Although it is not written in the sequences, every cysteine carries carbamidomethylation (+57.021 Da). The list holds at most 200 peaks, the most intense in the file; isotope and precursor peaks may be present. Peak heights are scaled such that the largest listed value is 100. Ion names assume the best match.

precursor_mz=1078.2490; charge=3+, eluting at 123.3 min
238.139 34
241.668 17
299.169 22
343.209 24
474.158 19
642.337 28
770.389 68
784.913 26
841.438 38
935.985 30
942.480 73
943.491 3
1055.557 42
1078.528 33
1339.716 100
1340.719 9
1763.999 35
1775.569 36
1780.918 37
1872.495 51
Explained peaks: y3 at 343.21, y6 at 642.34, y8 at 770.39, b15++ at 784.91, y9 at 841.44, y10 at 942.48, y10 isotope at 943.49, y11 at 1055.56, y14 at 1339.72, y14 isotope at 1340.72, b17 at 1780.92
Assignment: ALIERTGVDANAIDEVILGQVLTAGAGQNPAR
Certainty: high
PTMs: none; Elemental formula: C138H234N42O47; Explained intensity: 62%; Cleavages seen: 9 of 31; Precursor neutral mass: 3231.725 Da; Order not fixed by the main ion series: A1-E15, V16-I17, G19-V21, G25-A26, G27-N29, P30-R32

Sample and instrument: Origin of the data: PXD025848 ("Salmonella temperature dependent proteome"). The sample material stems from Salmonella enterica subsp. enterica serovar Typhimurium str. 14028S. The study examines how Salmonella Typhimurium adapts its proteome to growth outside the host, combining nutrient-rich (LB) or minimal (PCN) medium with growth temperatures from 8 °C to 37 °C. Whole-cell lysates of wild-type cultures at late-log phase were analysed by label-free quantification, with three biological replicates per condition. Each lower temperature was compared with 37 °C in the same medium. Sample details: strain: 14028s (NCTC 12023); genotype: wild type; material: whole cell lysate; treatment: growth temperature 20 °C; medium: LB medium. Peptides were generated by digestion with trypsin. The peptides were measured on Q Exactive.